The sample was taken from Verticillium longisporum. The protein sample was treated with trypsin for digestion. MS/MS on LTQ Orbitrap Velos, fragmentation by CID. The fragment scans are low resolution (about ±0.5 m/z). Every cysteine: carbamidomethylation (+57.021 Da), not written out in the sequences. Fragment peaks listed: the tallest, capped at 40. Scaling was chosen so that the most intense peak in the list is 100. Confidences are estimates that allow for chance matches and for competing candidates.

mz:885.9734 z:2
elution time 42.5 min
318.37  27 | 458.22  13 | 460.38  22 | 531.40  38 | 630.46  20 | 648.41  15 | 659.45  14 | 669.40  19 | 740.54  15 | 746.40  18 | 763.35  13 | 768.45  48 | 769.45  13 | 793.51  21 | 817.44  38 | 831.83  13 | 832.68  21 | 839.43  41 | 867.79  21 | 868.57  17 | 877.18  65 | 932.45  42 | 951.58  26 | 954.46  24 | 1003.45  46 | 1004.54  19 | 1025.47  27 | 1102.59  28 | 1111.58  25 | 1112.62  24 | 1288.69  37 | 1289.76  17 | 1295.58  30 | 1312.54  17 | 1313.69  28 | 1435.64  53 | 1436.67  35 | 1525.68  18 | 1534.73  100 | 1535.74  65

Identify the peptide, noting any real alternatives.
HVVFGEVADASSLNVVK
Assignment confidence: 0.99

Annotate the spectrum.
y6 659.45
b6 669.40
y7 746.40
b15^2 763.35
b7 768.45
b7 M+1 769.45
y8 817.44
b8 839.43
precursor-18^2 877.18
y9 932.45
b9 954.46
y10 1003.45
y10 M+1 1004.54
b10 1025.47
y11 1102.59
y13 1288.69
y13 M+1 1289.76
b13 1312.54
y14 1435.64
y14 M+1 1436.67
b15 1525.68
y15 1534.73
y15 M+1 1535.74

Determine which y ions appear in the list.
y6, y7, y8, y9, y10, y11, y13, y14 and y15.

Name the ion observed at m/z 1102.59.
m/z 1102.59 represents y11, namely the last 11 residues (VADASSLNVVK), charge 1+.

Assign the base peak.
mz=1534.73; ion=y15; description=the last 15 residues (VFGEVADASSLNVVK), charge 1+

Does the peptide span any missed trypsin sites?
It has none.